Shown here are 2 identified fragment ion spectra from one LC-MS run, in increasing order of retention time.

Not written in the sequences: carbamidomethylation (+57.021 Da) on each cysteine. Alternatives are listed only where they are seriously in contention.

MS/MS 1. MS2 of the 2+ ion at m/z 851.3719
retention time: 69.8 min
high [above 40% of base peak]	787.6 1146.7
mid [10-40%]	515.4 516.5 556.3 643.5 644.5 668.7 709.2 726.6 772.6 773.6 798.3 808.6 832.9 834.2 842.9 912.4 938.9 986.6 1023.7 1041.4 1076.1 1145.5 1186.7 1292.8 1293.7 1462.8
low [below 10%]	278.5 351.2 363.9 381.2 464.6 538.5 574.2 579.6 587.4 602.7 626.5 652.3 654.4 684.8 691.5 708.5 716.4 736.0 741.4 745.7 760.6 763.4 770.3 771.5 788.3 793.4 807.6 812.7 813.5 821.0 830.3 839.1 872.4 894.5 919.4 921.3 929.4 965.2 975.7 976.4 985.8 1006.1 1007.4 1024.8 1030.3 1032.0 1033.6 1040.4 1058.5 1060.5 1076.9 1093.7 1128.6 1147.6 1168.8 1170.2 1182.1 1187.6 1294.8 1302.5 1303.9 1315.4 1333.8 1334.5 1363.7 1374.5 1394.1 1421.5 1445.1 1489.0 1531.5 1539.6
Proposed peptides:
- YGGMFCNVEGAFESK(+6.02)	high
Modified residues: a heavy SILAC label on K15
Monoisotopic mass: 1700.7270 Da
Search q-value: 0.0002
Neutral mass: 1700.729 Da
Order not shown by the fragments: Y1-G2, G3-M4, N7-V8, S14-K15
Annotation:
mz,ion
516.5,y4
587.4,y5
644.5,y6
773.6,y7
986.6,y9
1146.7,y10
1293.7,y11
741.4,y13²⁺
556.3,b5
716.4,b6
929.4,b8
1186.7,b11
1333.8,b12
1462.8,b13
626.5,y6-H2O
1128.6,y10-H2O
538.5,b5-H2O
912.4,b8-NH3
1147.6,y10 13C
1187.6,b11 13C
1294.8,y11 13C

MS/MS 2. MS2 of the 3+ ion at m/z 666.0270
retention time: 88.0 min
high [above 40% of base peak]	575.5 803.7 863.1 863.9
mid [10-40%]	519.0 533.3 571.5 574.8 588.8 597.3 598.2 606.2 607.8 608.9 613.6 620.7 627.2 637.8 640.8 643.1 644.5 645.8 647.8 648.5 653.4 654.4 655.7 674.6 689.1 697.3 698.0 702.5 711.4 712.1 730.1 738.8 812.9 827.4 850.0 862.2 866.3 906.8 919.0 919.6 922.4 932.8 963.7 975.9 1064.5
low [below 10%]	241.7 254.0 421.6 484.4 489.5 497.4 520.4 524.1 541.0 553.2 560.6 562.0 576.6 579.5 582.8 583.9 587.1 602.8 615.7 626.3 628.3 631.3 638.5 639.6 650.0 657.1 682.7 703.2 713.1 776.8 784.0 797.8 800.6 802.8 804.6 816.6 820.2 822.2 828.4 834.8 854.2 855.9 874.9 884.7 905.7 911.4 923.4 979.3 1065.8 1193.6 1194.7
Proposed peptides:
- ASITFEHMFEEVPIVIK(+6.02)	high
Modified residues: a heavy SILAC label on K17
Monoisotopic mass: 1995.0483 Da
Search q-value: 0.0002
Neutral mass: 1995.059 Da
Order not shown by the fragments: A1-S2, E6-H7, M8-F9, E11-V12, P13-I14, I16-K17
Annotation:
mz,ion
575.5,y5
803.7,y7
932.8,y8
606.2,y10²⁺
812.9,y13²⁺
863.1,y14²⁺
919.6,y15²⁺
520.4,b5
1064.5,b9
1193.6,b10
711.4,b12²⁺
816.6,b14²⁺
866.3,b15²⁺
631.3,b6-H2O
702.5,b12-H2O²⁺
674.6,y6 or y11²⁺
576.6,y5 13C
804.6,y7 13C
1194.7,b10 13C

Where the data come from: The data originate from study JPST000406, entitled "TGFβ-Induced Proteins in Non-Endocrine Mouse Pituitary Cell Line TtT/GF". Species: Mus musculus. Experimental condition: strain: TtT/GF; material: cultured cells; silac mix: vehicle (light) and TGFβ (heavy); fraction: fraction 5. enzyme=trypsin. Instrument used: LTQ Orbitrap. Fragment m/z values are accurate only to about 0.5.